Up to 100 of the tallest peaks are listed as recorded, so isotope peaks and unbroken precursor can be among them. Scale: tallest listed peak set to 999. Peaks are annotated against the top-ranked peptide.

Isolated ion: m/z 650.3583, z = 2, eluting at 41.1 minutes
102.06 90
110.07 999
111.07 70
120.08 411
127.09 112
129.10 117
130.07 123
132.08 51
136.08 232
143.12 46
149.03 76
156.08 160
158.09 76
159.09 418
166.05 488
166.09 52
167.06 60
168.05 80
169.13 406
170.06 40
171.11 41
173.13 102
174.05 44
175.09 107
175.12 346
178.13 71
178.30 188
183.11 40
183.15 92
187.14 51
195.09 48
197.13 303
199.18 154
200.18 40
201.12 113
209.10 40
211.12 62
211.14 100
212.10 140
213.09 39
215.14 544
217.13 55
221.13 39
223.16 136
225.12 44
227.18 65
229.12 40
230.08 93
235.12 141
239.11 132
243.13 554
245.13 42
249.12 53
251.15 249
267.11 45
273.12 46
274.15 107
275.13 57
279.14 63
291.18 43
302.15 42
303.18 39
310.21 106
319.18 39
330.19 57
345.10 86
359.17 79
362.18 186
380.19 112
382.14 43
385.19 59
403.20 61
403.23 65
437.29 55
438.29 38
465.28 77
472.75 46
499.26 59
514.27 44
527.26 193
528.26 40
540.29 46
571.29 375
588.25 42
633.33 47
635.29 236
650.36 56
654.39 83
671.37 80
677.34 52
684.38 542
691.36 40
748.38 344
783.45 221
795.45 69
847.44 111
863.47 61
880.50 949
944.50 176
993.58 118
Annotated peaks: 102.06 (E immonium), 158.09 (y1-NH3), 175.12 (y1), 215.14 (a2), 225.12 (b2-H2O), 243.13 (b2), 303.18 (y2), 472.75 (y8^2), 514.27 (y4-CH4SO), 571.29 (y5-CH4SO), 635.29 (y5), 684.38 (y6-CH4SO), 748.38 (y6), 783.45 (y7-CH4SO), 847.44 (y7), 880.50 (y8-CH4SO), 944.50 (y8), 993.58 (y9-CH4SO)
Top hit: LELPVLGQM(+15.99)QR, probability 99%
PTMs: oxidation on M9
Molecular formula: C56H98N16O17S
Theoretical neutral mass: 1298.7017 Da
Precursor mass error: +0.3 ppm
Intensity explained: 35%
Source protein: Nucleoside phosphorylase domain-containing protein (O3P69_014619, A0AAW0U0D3)
Residues: 190-200
Taxon: Scylla paramamosain
Observed mass: 1298.702 Da

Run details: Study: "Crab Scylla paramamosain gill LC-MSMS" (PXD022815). The analysed material came from Scylla paramamosain. Proteins were digested with trypsin. Instrument: Orbitrap Fusion Lumos, HCD.